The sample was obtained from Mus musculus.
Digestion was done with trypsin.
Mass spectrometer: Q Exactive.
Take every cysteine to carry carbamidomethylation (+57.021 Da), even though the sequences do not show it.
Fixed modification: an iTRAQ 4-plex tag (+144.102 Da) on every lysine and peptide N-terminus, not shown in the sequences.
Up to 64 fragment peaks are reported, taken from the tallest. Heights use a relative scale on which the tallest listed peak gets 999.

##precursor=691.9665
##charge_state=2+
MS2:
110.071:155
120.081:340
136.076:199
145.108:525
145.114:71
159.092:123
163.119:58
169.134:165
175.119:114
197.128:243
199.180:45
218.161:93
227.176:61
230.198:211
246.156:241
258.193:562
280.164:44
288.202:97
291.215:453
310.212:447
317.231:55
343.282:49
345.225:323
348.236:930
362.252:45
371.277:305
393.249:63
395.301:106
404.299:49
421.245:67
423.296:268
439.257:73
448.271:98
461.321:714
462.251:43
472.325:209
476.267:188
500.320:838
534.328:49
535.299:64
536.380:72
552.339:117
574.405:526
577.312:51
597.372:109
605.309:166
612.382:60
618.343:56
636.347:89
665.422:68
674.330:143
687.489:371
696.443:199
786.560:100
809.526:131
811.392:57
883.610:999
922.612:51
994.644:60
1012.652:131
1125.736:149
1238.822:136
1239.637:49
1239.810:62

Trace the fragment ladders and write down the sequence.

The precursor sits at m/z 691.9665 with charge 2+, so the neutral mass is 1381.918 Da.

y ladder (C-terminus first), start = water + proton (19.018):
y1 291.215: +272.197 = K(+144.10)
y2 348.236: +57.021 = G
y3 461.321: +113.085 = L/I
y4 574.405: +113.084 = L/I
y5 687.489: +113.084 = L/I
y6 786.560: +99.071 = V
y7 883.610: +97.050 = P
y8 1012.652: +129.042 = E
y9 1125.736: +113.084 = L/I
MH+ exceeds the last y ion by 257.19, corresponding to L/I with the terminal +144.10

b series, read from the N-terminus, beginning at a proton (1.007):
b1 258.193: +257.186 = L/I with the terminal +144.10
b2 371.277: +113.084 = L/I
b3 500.320: +129.043 = E
b4 597.372: +97.052 = P
b5 696.443: +99.071 = V
b6 809.526: +113.083 = L/I
b7 922.612: +113.086 = L/I
From: last b ion; to: whole peptide (MH+ - H2O); difference: 442.30 = a gap, not read here

Peptide: LLEPVLLLGK | calculated mass: 1381.915 Da. The ladders do not distinguish L from I.

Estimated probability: 99%
Ions assigned: [(291.215, "y1"), (348.236, "y2"), (461.321, "y3"), (574.405, "y4"), (687.489, "y5"), (786.560, "y6"), (883.610, "y7"), (1012.652, "y8"), (1125.736, "y9"), (258.193, "b1"), (371.277, "b2"), (500.320, "b3"), (597.372, "b4"), (696.443, "b5"), (809.526, "b6"), (922.612, "b7"), (994.644, "y8-H2O"), (230.198, "a1"), (343.282, "a2"), (472.325, "a3"), (169.134, "PV-CO internal"), (197.128, "PV internal"), (199.180, "LL-CO internal"), (227.176, "LL internal"), (310.212, "PVL internal"), (423.296, "PVLL internal"), (439.257, "LEPV internal"), (536.380, "PVLLL internal"), (145.108, "intact tag")]